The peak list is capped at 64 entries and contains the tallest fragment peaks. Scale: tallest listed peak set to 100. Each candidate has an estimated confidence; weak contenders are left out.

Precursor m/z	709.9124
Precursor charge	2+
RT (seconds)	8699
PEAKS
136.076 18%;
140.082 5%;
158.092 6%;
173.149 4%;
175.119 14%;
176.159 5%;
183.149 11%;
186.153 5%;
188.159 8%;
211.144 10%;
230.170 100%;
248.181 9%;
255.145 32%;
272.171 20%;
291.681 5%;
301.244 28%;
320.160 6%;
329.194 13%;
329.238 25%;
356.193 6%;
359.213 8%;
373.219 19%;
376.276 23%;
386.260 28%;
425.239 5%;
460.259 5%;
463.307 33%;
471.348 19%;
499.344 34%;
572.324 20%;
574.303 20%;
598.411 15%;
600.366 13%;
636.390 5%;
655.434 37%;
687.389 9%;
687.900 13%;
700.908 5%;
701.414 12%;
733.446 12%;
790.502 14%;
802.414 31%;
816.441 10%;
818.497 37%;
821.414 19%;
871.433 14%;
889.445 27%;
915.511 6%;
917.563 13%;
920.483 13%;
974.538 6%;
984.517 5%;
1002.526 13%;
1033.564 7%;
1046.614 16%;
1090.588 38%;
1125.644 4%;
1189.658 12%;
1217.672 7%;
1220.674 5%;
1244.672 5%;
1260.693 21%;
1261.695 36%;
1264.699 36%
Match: [TMT6plex]-VGIVGYVETPR
Probability correct: 99%
Modified residues: a TMT 6/10/11-plex tag on the N-terminus
Molecular formula: C62[13C]4H108N15[15N]O18
Calculated monoisotopic mass: 1417.8132 Da
Mass error: -2.1 ppm
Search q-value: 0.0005
Measured neutral mass: 1417.810 Da
Peptide ends: one end was not made by the enzyme
Residues whose order the peaks leave open: none
Fragment annotation: 175.119 [y(1)], 272.171 [y(2)], 373.219 [y(3)], 821.414 [y(7)], 920.483 [y(8)], 1033.564 [y(9)], 1090.588 [y(10)], 329.238 [b(1)], 386.260 [b(2)], 499.344 [b(3)], 598.411 [b(4)], 655.434 [b(5)], 818.497 [b(6)], 917.563 [b(7)], 1046.614 [b(8)], 158.092 [y(1)-NH3], 255.145 [y(2)-NH3], 356.193 [y(3)-NH3], 301.244 [a(1)], 471.348 [a(3)], 790.502 [a(6)], 700.908 [precursor-H2O++], 320.160 [int(VGY)], 136.076 [immonium Y], 230.170 [intact tag]

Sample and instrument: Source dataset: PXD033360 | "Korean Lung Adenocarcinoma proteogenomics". The biological material was derived from Homo sapiens. Sample conditions: material: lung tissue; clinical group: never-smoker lung adenocarcinoma without EGFR or ALK alteration; extract: tryptic peptides, high-pH reversed-phase fraction, global proteome; fraction: 8. Peptides were produced with trypsin as the protease. Instrument: Q Exactive, HCD.